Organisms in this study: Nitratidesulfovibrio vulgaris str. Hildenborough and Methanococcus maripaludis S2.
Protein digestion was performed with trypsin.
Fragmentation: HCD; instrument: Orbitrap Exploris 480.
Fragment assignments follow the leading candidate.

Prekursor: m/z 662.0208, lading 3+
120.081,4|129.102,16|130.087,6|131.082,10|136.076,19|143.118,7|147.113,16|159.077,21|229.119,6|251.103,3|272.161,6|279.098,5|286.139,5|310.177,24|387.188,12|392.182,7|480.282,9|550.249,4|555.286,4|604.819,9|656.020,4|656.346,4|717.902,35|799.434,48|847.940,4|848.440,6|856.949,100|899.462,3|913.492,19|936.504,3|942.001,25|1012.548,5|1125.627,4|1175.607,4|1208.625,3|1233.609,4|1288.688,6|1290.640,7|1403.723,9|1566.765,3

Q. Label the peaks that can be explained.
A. y_1-H2O+ 129.102; y_1-NH3+ 130.087; a_2+ 131.082; imm. Y 136.076; y_1+ 147.113; b_2+ 159.077; internal-ID 229.119; internal-DY-CO 251.103; b_3+ 272.161; internal-DY 279.098; internal-GID 286.139; y_2+ 310.177; b_4+ 387.188; internal-IDY 392.182; y_4+ 480.282; b_5+ 550.249; y_9++ 555.286; y_10++ 604.819; p-H2O+++ 656.020; p-NH3+++ 656.346; y_12++ 717.902; y_13++ 799.434; y_14-H2O++ 847.940; y_14-NH3++ 848.440; y_14++ 856.949; y_15++ 913.492; y_16++ 942.001; y_10+ 1208.625

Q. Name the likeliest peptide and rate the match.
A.
* TGIDYIIVRENTEGLYK | very strong, 99%

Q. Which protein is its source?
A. 3-isopropylmalate dehydrogenase (leuB, Q6LZT4, Methanococcus maripaludis), residues 104 to 120.

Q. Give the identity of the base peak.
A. What appears at m/z 856.949 is y_14++, namely the last 14 residues (DYIIVRENTEGLYK), charge 2+.

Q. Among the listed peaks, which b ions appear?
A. b2, b3, b4 and b5.

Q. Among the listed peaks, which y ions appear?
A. y1, y2, y4, y9, y10, y12, y13, y14, y15 and y16.